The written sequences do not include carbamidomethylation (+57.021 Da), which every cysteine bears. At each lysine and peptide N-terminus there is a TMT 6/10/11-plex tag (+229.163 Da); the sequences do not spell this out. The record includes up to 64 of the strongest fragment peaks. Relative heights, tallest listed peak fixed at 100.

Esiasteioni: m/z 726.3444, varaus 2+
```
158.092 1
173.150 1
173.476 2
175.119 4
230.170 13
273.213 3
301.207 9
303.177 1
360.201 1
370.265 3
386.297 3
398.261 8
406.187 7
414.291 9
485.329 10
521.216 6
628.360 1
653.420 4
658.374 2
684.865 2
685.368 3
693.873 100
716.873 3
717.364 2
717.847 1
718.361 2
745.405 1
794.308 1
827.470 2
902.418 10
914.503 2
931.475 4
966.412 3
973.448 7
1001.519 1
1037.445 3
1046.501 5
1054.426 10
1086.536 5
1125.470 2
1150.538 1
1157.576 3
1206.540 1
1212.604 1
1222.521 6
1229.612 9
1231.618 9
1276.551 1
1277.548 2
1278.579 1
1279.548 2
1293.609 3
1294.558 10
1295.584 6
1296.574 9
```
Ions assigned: y1 175.119, y3 406.187, y4 521.216, y7 794.308, y9 1054.426, y10 1125.470, b2 398.261, b4 658.374, b5 745.405, b7 931.475, b8 1046.501, b9 1206.540, b10 1277.548, y1-NH3 158.092, a2 370.265, cleaved tag 230.170
Candidates:
  PAPYSADDCAR (confidence 99%)
Chemical formula: C58[13C]4H95N16[15N]O21S
Calculated mass: 1450.6714 Da
Share of listed intensity explained: 22%
Backbone bonds with an ion: 8 of 10
Observed mass: 1450.674 Da
Cleavage: one end was not made by the enzyme
Order not shown by the fragments: P3-Y4, A6-D7

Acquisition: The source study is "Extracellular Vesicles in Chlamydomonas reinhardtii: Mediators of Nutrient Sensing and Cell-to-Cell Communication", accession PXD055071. This sample is of Chlamydomonas reinhardtii origin. Experimental condition: material: extracellular vesicles from culture medium. enzyme=trypsin. Acquisition: HCD on Orbitrap Fusion.